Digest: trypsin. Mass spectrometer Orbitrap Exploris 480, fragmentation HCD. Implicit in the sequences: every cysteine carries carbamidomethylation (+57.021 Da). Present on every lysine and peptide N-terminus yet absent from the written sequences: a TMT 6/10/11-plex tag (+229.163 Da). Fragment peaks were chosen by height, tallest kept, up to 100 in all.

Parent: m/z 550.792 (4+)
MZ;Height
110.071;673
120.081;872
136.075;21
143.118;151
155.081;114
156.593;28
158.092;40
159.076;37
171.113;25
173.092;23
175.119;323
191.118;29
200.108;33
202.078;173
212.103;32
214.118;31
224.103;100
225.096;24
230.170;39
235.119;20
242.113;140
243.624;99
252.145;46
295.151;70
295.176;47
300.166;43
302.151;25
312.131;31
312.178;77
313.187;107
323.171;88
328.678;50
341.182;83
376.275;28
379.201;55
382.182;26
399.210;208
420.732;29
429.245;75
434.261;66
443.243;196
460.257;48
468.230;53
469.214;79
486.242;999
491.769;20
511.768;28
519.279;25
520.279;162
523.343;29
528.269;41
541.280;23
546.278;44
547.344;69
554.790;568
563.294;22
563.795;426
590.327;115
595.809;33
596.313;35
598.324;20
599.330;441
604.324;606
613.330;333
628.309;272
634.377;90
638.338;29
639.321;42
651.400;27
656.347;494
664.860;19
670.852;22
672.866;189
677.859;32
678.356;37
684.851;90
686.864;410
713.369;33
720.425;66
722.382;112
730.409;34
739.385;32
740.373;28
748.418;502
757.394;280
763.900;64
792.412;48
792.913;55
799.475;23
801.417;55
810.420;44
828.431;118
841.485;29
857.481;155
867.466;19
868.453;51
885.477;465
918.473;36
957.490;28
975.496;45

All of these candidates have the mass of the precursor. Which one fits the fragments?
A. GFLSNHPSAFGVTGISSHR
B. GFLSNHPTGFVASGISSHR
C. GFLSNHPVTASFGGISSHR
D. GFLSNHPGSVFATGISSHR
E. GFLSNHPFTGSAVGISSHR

D (GFLSNHPGSVFATGISSHR).

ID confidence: very strong, 99%
Peak identities: 110.07 [immonium H], 120.08 [immonium F], 143.12 [internal-GI-28], 155.08 [internal-PG], 156.59 [y2^2], 158.09 [y1-17], 159.08 [internal-TG], 171.11 [internal-GI], 173.09 [internal-AT], 175.12 [y1], 200.11 [y3^2], 224.10 [internal-PGS-18], 225.10 [internal-SH], 230.17 [cleaved tag], 235.12 [internal-HP], 242.11 [internal-PGS], 243.62 [y4^2], 295.15 [y2-17], 300.17 [y5^2], 312.13 [internal-SSH], 312.18 [y2], 328.68 [y6^2], 341.18 [internal-PGSV], 379.20 [y7^2], 382.18 [y3-17], 399.21 [y3], 434.26 [b2], 443.24 [b6^2], 468.23 [y4-18], 469.21 [y4-17], 486.24 [y4], 491.77 [b7^2], 511.77 [b8-17^2], 520.28 [b8^2], 547.34 [b3], 554.79 [b9-18^2], 563.80 [b9^2], 599.33 [y5], 604.32 [b10-18^2], 613.33 [b10^2], 634.38 [b4], 638.34 [y6-18], 639.32 [y6-17], 656.35 [y6], 677.86 [b11-18^2], 678.36 [b11-17^2], 686.86 [b11^2], 720.43 [a5], 722.38 [b12^2], 730.41 [b5-18], 739.39 [y7-18], 740.37 [y7-17], 748.42 [b5], 757.39 [y7], 763.90 [b13-18^2], 792.41 [b14-18^2], 792.91 [b14-18^2 M+1], 801.42 [b14^2], 810.42 [y8-18], 828.43 [y8], 857.48 [a6], 867.47 [b6-18], 868.45 [b6-17], 885.48 [b6], 957.49 [y18^2], 975.50 [y9]